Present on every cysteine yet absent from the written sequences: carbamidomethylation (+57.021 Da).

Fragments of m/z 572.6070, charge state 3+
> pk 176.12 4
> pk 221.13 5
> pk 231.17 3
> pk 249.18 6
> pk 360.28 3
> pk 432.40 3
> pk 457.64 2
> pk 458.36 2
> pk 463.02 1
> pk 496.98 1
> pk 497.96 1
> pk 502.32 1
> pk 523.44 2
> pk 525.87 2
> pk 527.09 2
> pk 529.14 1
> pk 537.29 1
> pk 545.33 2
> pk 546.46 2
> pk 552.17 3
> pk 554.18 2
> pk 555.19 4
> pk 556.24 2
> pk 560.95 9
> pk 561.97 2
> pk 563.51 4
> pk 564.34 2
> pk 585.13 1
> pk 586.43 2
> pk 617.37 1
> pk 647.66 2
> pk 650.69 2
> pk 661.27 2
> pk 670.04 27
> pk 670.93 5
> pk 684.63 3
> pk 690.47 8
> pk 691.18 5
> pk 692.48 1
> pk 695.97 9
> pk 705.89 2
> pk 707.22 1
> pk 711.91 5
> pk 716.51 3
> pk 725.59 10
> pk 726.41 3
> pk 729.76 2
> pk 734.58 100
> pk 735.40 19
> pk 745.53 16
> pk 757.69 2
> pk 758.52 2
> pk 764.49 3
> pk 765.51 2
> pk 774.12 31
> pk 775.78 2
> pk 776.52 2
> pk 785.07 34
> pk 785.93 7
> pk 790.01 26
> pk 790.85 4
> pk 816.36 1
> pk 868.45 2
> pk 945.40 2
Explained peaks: y6 = 764.49, y7++ = 432.40, y10++ = 670.04, y11++ = 734.58, y12++ = 785.07, b2 = 249.18, y11-H2O++ = 725.59, b2-H2O = 231.17, a2 = 221.13, y6 13C = 765.51
Peptide: FTEWCEVFDQVKK [secure]
Formula: C79H114N18O23S; Error: -1.9 ppm; Matched intensity: 45%; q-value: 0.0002

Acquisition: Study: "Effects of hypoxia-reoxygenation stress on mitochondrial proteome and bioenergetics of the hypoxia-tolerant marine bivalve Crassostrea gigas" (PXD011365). The origin of the sample is Magallana gigas. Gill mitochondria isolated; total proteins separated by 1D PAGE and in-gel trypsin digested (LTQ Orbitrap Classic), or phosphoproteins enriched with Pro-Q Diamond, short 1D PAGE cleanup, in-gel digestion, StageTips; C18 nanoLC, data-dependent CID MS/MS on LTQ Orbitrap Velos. Experimental condition: material: gill mitochondria; extract: phosphoprotein-enriched mitochondrial proteins. Peptides were generated by digestion with trypsin. Expect fragment mass errors of up to 0.5 m/z.